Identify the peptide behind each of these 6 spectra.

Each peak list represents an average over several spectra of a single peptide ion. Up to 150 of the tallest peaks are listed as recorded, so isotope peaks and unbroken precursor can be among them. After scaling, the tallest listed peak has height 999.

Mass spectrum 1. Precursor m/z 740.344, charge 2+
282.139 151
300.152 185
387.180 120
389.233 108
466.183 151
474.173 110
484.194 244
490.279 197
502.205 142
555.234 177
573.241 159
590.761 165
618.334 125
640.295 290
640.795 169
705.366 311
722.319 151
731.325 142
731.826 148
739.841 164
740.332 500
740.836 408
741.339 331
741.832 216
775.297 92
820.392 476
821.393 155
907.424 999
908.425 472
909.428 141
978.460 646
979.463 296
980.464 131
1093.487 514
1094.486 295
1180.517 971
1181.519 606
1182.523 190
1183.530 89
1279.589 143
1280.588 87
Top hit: EAVSDASDSQTLEK - high
Bonds covered: 10 of 13
Matched peaks: 282.139 = b(3)-18, 300.152 = b(3), 387.180 = b(4), 389.233 = y(3), 484.194 = b(5)-18, 490.279 = y(4), 502.205 = b(5), 555.234 = b(6)-18, 573.241 = b(6), 590.761 = y(11)^2, 618.334 = y(5), 640.295 = y(12)^2, 640.795 = y(12)^2 isotope, 705.366 = y(6), 731.325 = precursor-18^2, 731.826 = precursor-17^2, 740.332 = precursor^2, 740.836 = precursor^2 isotope, 741.339 = precursor^2 2nd isotope, 741.832 = precursor^2 3rd isotope, 775.297 = b(8), 820.392 = y(7), 821.393 = y(7) isotope, 907.424 = y(8), 908.425 = y(8) isotope, 909.428 = y(8) 2nd isotope, 978.460 = y(9), 979.463 = y(9) isotope, 980.464 = y(9) 2nd isotope, 1093.487 = y(10), 1094.486 = y(10) isotope, 1180.517 = y(11), 1181.519 = y(11) isotope, 1182.523 = y(11) 2nd isotope, 1183.530 = y(11) 3rd isotope, 1279.589 = y(12), 1280.588 = y(12) isotope

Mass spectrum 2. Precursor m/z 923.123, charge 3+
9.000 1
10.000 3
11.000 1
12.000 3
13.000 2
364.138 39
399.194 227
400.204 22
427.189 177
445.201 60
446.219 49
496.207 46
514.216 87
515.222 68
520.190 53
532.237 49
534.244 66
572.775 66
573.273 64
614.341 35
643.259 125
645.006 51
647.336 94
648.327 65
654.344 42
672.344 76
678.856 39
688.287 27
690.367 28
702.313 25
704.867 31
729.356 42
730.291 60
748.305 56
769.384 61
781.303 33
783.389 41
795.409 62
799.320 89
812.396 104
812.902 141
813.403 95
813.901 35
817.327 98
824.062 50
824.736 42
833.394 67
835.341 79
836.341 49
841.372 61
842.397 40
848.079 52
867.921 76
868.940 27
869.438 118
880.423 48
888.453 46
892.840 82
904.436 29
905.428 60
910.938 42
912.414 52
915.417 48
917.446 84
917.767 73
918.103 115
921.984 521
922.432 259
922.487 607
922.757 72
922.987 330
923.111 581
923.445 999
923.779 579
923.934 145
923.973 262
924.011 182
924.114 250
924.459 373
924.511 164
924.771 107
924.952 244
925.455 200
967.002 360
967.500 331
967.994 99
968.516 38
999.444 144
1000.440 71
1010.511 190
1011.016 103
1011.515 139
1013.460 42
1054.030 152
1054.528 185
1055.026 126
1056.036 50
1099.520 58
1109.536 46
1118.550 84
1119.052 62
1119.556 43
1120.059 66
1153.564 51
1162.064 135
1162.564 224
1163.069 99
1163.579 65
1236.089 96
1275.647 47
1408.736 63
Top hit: EPAFSESSPVISEPVLVSAHNNETAR - fairly high
Bonds covered: 11 of 25
Matched peaks: 427.189 = b(4)-18, 445.201 = b(4), 514.216 = b(5)-18, 532.237 = b(5), 643.259 = b(6)-18, 730.291 = b(7)-18, 748.305 = b(7), 812.396 = y(15)^2, 812.902 = y(15)^2 isotope, 813.403 = y(15)^2 2nd isotope, 813.901 = y(15)^2 3rd isotope, 817.327 = b(8)-18, 824.062 = y(23)^3, 835.341 = b(8), 836.341 = b(8) isotope, 841.372 = y(7), 868.940 = y(16)^2, 912.414 = y(8), 917.446 = precursor-17^3, 917.767 = precursor-17^3 isotope, 918.103 = precursor-17^3 2nd isotope, 923.111 = precursor^3, 923.445 = precursor^3 isotope, 923.779 = precursor^3 2nd isotope, 967.002 = y(18)^2, 967.500 = y(18)^2 isotope, 967.994 = y(18)^2 2nd isotope, 999.444 = y(9), 1000.440 = y(9) isotope, 1010.511 = y(19)^2, 1011.016 = y(19)^2 isotope, 1011.515 = y(19)^2 2nd isotope, 1054.030 = y(20)^2, 1054.528 = y(20)^2 isotope, 1055.026 = y(20)^2 2nd isotope, 1109.536 = y(21)-18^2, 1118.550 = y(21)^2, 1119.052 = y(21)^2 isotope, 1119.556 = y(21)^2 2nd isotope, 1120.059 = y(21)^2 3rd isotope, 1153.564 = y(22)-17^2, 1162.064 = y(22)^2, 1162.564 = y(22)^2 isotope, 1163.069 = y(22)^2 2nd isotope, 1163.579 = y(22)^2 3rd isotope

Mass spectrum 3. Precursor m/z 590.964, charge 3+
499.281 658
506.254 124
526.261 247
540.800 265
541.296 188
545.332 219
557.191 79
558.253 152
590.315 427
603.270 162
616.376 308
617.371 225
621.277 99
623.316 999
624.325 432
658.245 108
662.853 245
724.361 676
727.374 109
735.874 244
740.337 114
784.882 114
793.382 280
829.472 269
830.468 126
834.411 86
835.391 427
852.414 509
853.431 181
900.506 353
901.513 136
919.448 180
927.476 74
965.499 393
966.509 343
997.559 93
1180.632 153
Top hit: GQDGAYTILQTPAGHNK - fairly high
Bonds covered: 7 of 16
Matched peaks: 526.261 = y(5), 623.316 = y(6), 624.325 = y(6) isotope, 724.361 = y(7), 735.874 = y(14)^2, 784.882 = y(15)-17^2, 793.382 = y(15)^2, 834.411 = y(8)-18, 835.391 = y(8)-17, 852.414 = y(8), 853.431 = y(8) isotope, 919.448 = b(9), 965.499 = y(9), 966.509 = y(9) isotope

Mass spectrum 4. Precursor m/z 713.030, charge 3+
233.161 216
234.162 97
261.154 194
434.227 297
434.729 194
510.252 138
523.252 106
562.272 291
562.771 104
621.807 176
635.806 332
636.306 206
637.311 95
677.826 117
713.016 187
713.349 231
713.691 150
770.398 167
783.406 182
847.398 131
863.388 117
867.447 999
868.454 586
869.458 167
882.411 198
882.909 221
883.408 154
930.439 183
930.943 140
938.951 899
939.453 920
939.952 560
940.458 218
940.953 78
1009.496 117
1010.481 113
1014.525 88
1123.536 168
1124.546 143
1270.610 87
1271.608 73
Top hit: FIIANHSPENFPFLAEYK - fairly high
Bonds covered: 8 of 17
Matched peaks: 233.161 = a(2), 261.154 = b(2), 434.227 = y(7)^2, 434.729 = y(7)^2 isotope, 510.252 = y(4), 562.272 = b(10)^2, 562.771 = b(10)^2 isotope, 635.806 = b(11)^2, 636.306 = b(11)^2 isotope, 677.826 = y(11)^2, 713.016 = precursor^3, 713.349 = precursor^3 isotope, 713.691 = precursor^3 2nd isotope, 770.398 = y(6), 783.406 = b(7), 867.447 = y(7), 868.454 = y(7) isotope, 869.458 = y(7) 2nd isotope, 882.411 = y(15)^2, 882.909 = y(15)^2 isotope, 883.408 = y(15)^2 2nd isotope, 930.439 = y(16)-17^2, 930.943 = y(16)-17^2 isotope, 938.951 = y(16)^2, 939.453 = y(16)^2 isotope, 939.952 = y(16)^2 2nd isotope, 940.458 = y(16)^2 3rd isotope, 1009.496 = b(9), 1014.525 = y(8), 1123.536 = b(10), 1124.546 = b(10) isotope, 1270.610 = b(11), 1271.608 = b(11) isotope

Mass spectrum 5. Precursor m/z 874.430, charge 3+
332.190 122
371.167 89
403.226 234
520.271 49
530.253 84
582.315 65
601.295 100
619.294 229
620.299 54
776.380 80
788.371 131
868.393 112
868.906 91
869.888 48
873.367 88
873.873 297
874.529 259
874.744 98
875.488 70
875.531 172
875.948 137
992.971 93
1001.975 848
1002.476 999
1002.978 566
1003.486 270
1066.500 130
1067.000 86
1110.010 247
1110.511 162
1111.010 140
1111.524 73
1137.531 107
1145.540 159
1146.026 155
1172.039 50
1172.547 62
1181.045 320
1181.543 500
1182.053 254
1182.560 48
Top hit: FLAASEPAVSVQLGDHGHLAYSHTN - fairly high
Bonds covered: 7 of 24
Matched peaks: 332.190 = b(3), 371.167 = y(3), 403.226 = b(4), 582.315 = int. PAVSVQ, 601.295 = b(6)-18, 619.294 = b(6), 620.299 = b(6) isotope, 868.393 = y(16)^2, 868.906 = y(16)^2 isotope, 992.971 = y(19)-18^2, 1001.975 = y(19)^2, 1002.476 = y(19)^2 isotope, 1002.978 = y(19)^2 2nd isotope, 1003.486 = y(19)^2 3rd isotope, 1066.500 = y(20)^2, 1067.000 = y(20)^2 isotope, 1110.010 = y(21)^2, 1110.511 = y(21)^2 isotope, 1111.010 = y(21)^2 2nd isotope, 1111.524 = y(21)^2 3rd isotope, 1145.540 = y(22)^2, 1146.026 = y(22)^2 isotope, 1172.039 = y(23)-18^2, 1172.547 = y(23)-18^2 isotope, 1181.045 = y(23)^2, 1181.543 = y(23)^2 isotope, 1182.053 = y(23)^2 2nd isotope, 1182.560 = y(23)^2 3rd isotope

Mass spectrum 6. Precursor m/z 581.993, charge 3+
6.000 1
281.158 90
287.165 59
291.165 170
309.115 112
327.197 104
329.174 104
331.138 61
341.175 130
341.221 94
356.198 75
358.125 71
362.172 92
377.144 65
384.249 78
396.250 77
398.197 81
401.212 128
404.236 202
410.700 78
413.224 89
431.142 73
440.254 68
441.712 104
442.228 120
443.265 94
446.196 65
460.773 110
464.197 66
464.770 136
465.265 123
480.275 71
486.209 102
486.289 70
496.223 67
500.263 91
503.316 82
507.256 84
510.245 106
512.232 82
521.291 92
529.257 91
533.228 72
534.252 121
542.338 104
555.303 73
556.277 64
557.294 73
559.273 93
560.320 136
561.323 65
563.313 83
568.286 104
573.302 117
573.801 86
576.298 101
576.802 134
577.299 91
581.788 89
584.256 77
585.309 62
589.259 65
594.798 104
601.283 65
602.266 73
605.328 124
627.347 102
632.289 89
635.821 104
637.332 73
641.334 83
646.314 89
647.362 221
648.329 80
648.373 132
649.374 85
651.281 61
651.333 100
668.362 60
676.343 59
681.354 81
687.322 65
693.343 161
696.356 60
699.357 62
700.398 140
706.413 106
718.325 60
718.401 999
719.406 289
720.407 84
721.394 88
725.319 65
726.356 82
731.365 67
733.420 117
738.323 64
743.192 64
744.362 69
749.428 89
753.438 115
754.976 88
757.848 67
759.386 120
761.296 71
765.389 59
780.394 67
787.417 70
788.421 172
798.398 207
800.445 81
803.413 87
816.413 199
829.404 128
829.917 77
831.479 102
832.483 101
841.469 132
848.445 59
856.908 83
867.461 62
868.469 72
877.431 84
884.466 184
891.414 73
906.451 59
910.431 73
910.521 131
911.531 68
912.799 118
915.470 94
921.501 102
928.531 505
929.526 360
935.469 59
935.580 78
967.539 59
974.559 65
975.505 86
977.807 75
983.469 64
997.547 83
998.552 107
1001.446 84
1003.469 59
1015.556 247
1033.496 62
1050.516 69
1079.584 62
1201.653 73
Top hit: GIGLTTWSPLASGVLSGK - high
Bonds covered: 12 of 17
Matched peaks: 291.165 = y(3), 329.174 = int. LASG, 341.221 = b(4), 404.236 = y(4), 464.770 = y(10)^2, 465.265 = y(10)^2 isotope, 486.289 = y(5)-17, 503.316 = y(5), 542.338 = y(6)-18, 560.320 = y(6), 561.323 = y(6) isotope, 576.298 = precursor-17^3, 647.362 = y(7), 648.373 = y(7) isotope, 649.374 = y(7) 2nd isotope, 693.343 = y(14)-18^2, 700.398 = y(8)-18, 718.401 = y(8), 719.406 = y(8) isotope, 720.407 = y(8) 2nd isotope, 787.417 = y(16)^2, 788.421 = a(8), 798.398 = b(8)-18, 816.413 = b(8), 831.479 = y(9), 832.483 = y(9) isotope, 910.521 = y(10)-18, 911.531 = y(10)-18 isotope, 928.531 = y(10), 929.526 = y(10) isotope, 997.547 = y(11)-18, 998.552 = y(11)-17, 1015.556 = y(11), 1079.584 = b(11)-18, 1201.653 = y(12)

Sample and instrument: The sample under study is from Zea mays. These are CID spectra.